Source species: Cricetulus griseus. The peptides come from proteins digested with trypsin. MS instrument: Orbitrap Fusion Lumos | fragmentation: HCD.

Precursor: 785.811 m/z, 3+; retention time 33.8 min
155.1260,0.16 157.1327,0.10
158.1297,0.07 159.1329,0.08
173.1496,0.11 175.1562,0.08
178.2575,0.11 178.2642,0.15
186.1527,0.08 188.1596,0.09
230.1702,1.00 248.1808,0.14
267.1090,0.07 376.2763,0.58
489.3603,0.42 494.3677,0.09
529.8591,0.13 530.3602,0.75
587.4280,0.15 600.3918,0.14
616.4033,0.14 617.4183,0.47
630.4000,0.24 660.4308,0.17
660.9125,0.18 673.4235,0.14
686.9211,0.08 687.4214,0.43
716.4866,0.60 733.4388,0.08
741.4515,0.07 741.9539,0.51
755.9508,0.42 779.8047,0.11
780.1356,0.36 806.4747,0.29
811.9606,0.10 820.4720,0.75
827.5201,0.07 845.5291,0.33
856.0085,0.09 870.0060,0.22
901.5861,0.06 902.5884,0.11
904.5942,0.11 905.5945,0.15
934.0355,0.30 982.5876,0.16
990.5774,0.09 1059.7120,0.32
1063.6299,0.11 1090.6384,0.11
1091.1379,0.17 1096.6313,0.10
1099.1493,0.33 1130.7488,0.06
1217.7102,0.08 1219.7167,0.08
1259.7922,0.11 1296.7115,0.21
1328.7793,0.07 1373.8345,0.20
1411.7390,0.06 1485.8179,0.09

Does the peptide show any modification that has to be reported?
Modified: yes (a TMT 6/10/11-plex tag on the N-terminus, a TMT 6/10/11-plex tag on K1, a TMT 6/10/11-plex tag on K2 and a TMT 6/10/11-plex tag on K12).

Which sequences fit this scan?
(tmt)-K(tmt)K(tmt)DAENHEVQLK(tmt)
ID confidence: 99%
Close rivals: n/a

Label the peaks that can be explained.
tag ion (230.17), internal HE (267.11), y(1) (376.28), y(2) (489.36), b(3)²⁺ (530.36), b(1) (587.43), y(3)-NH3 (600.39), y(3) (617.42), b(5)²⁺ (630.40), b(6)²⁺ (687.42), y(4) (716.49), b(7)²⁺ (755.95), p-H2O³⁺ (779.80), p-NH3³⁺ (780.14), b(8)-NH3²⁺ (811.96), b(8)²⁺ (820.47), y(5)-H2O (827.52), y(5) (845.53), b(9)²⁺ (870.01), b(10)²⁺ (934.04), y(6) (982.59), b(11)²⁺ (990.58), b(3) (1059.71), y(7) (1096.63), b(4) (1130.75), b(5) (1259.79), y(9) (1296.71), b(6) (1373.83), y(10) (1411.74)

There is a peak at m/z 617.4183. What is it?
Peak m/z 617.4183 -> y(3): the last 3 residues (QLK), charge 1+.

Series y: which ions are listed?
y1, y2, y3, y4, y5, y6, y7, y9 and y10.

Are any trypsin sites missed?
The peptide has 2, after K1 and K2.